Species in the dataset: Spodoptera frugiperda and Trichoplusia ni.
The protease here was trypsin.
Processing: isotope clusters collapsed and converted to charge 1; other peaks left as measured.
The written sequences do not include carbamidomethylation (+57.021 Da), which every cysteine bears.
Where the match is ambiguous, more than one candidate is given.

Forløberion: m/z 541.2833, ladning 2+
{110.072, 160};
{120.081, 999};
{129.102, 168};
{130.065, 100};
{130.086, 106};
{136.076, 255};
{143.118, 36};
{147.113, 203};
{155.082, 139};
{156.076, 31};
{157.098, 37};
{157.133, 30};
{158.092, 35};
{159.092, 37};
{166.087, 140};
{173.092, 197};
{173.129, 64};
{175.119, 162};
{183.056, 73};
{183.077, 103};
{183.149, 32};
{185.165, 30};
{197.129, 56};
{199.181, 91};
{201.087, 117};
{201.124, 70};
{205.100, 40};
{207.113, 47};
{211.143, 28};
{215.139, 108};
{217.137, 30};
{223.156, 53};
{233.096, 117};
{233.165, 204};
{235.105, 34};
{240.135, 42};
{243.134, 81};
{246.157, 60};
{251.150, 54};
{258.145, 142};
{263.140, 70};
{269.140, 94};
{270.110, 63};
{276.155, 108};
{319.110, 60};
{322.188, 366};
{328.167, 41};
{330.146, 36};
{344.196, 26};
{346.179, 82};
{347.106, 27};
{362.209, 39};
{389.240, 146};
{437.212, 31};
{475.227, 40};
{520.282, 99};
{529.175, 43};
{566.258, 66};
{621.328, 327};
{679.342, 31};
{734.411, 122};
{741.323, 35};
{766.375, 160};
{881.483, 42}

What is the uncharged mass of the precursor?
The calculation (m/z − 1.00728) × 2 returns 1080.552 Da.

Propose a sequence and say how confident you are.
EAFITMLEK
Confidence in the match: high

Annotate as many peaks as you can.
120.08 -> immonium F | 621.33 -> y_5 | 147.11 -> y_1 | 173.09 -> a_2 | 129.10 -> y_1-H2O | 389.24 -> y_3 | 258.15 -> y_2-H2O | 734.41 -> y_6 | 201.09 -> b_2 | 233.10 -> internal TM | 215.14 -> internal IT | 276.16 -> y_2 | 130.09 -> y_1-NH3 | 183.08 -> b_2-H2O | 520.28 -> y_4 | 346.18 -> internal ITM | 243.13 -> internal LE | 197.13 -> internal IT-H2O | 881.48 -> y_7 | 328.17 -> internal ITM-H2O | 205.10 -> internal TM-CO | 362.21 -> internal FIT | 330.15 -> b_3-H2O | 344.20 -> internal FIT-H2O

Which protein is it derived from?
TBC1 domain family member 7 (LOC118270703, A0A2H1WJB3, Spodoptera frugiperda), residues 192 to 200.

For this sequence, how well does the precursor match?
m/z (calc) = 541.2835; error = -0.4 ppm.

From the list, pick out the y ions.
y1, y2, y3, y4, y5, y6 and y7.

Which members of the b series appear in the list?
b2.